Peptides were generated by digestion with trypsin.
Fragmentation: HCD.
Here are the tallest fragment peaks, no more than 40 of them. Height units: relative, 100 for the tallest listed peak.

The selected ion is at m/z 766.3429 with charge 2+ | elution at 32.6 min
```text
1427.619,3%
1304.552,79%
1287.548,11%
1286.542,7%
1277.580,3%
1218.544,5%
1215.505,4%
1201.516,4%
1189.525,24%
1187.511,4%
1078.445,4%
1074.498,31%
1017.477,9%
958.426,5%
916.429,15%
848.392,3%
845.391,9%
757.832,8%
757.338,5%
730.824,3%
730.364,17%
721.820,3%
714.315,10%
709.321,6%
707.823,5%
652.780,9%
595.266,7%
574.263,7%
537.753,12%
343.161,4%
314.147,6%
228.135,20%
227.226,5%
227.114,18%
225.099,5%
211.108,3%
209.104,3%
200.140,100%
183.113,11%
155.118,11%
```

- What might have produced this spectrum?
  NIDDGTADRPYSHA (0.99)

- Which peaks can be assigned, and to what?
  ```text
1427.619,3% n/a
1304.552,79% y(12)
1287.548,11% n/a
1286.542,7% y(12)-H2O
1277.580,3% n/a
1218.544,5% b(11)
1215.505,4% n/a
1201.516,4% b(11)-NH3
1189.525,24% y(11)
1187.511,4% n/a
1078.445,4% n/a
1074.498,31% y(10)
1017.477,9% y(9)
958.426,5% b(9)
916.429,15% y(8)
848.392,3% n/a
845.391,9% y(7)
757.832,8% precursor-NH3²⁺
757.338,5% precursor-H2O²⁺
730.824,3% n/a
730.364,17% y(6)
721.820,3% b(13)²⁺
714.315,10% n/a
709.321,6% y(13)²⁺
707.823,5% n/a
652.780,9% y(12)²⁺
595.266,7% y(11)²⁺
574.263,7% y(5)
537.753,12% y(10)²⁺
343.161,4% b(3)
314.147,6% y(3)
228.135,20% b(2)
227.226,5% n/a
227.114,18% y(2)
225.099,5% internal SH
211.108,3% b(2)-NH3
209.104,3% y(2)-H2O
200.140,100% a(2)
183.113,11% n/a
155.118,11% n/a
```